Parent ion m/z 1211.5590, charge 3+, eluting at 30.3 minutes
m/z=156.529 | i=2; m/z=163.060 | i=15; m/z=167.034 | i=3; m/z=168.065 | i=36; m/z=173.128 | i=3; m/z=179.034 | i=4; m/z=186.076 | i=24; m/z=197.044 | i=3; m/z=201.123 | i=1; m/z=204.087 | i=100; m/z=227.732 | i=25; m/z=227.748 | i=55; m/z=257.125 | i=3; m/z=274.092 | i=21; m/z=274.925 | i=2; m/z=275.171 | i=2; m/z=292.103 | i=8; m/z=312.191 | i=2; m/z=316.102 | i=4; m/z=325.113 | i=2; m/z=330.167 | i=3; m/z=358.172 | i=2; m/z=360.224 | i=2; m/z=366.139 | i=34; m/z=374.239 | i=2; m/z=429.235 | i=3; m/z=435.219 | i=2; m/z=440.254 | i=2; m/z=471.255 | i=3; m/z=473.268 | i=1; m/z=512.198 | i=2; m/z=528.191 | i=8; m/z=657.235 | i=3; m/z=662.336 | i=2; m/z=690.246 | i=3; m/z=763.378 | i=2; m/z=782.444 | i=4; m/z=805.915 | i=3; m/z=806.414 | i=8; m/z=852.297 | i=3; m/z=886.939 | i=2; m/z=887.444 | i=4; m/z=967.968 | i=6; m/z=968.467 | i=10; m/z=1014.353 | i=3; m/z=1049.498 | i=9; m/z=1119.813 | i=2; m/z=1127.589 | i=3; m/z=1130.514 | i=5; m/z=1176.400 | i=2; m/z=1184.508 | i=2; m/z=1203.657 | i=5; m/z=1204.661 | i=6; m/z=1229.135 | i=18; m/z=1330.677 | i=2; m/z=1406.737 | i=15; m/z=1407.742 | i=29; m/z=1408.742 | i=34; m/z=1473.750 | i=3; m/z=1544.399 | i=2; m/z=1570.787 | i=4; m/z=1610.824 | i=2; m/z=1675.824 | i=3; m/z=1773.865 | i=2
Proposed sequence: ITQQPLTPASQVNLTC[Carbamidomethyl]QVQK plus an N-glycan near 1378 Da; its composition is open
Confidence: 90%
Explained peaks: {"y2": 275.17, "y3": 374.24, "y5": 662.34, "y6": 763.38, "b4": 471.26, "b7": 782.44, "oxonium HexNAc-2H2O": 168.07, "oxonium HexNAc-H2O": 186.08, "oxonium HexNAc": 204.09, "oxonium HexHexNAc": 366.14, "oxonium Hex2HexNAc": 528.19, "Y2+++": 887.44, "Y5+++": 1049.50, "Y0++": 1127.59, "Y1++": 1229.14, "Y2++": 1330.68, "internal-QQ": 257.13, "internal-PLT": 312.19, "internal-TQQ": 358.17, "internal-QPLT": 440.25}

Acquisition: Proteins were cut into peptides with trypsin. Fragmentation method: HCD.